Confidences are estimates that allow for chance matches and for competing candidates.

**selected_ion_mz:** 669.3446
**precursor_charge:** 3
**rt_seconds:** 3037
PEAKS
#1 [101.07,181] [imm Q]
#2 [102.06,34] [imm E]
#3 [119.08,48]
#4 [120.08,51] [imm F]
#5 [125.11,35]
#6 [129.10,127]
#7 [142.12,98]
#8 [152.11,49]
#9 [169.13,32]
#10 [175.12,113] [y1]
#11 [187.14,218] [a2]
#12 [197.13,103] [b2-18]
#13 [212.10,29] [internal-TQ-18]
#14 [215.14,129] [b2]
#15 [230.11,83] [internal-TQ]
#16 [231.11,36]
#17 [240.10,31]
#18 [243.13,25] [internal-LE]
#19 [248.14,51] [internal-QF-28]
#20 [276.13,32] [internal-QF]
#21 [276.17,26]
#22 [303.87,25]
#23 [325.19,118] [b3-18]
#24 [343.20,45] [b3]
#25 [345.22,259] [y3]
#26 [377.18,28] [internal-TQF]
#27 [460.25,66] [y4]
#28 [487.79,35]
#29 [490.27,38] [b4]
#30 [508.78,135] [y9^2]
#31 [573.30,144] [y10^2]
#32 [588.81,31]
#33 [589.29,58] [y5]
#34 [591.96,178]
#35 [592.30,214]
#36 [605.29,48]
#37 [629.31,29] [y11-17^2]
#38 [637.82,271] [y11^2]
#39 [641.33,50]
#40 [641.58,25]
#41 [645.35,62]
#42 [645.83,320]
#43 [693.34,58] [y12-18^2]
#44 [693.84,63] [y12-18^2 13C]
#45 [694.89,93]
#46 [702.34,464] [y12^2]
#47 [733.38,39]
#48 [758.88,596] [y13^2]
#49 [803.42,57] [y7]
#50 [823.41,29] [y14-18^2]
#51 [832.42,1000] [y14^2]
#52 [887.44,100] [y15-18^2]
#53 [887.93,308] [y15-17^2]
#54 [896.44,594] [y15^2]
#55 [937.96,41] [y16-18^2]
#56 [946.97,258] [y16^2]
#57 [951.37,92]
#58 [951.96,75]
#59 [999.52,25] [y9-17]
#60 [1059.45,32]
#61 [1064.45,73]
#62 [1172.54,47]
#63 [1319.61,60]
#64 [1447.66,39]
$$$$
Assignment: LTQFLEEEGRTLEDVAR
Confidence: 99%
Other possibilities: none close
Elemental formula: C86H140N24O31
Precursor error: +0.2 ppm
Explained intensity: 74%
Bonds covered: 13 of 16
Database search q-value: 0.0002
Species: Homo sapiens
Observed mass: 2005.012 Da
Order not shown by the fragments: G9-R10, T11-L12, V15-A16

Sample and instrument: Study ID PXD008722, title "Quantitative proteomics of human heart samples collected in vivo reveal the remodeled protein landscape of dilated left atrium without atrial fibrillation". The sample comes from Homo sapiens. Sample conditions: material: right atrium biopsy; clinical group: mitral valve regurgitation; fraction: 8. For digestion, trypsin was used. For these measurements the instrument was Q Exactive and fragmentation was done by HCD.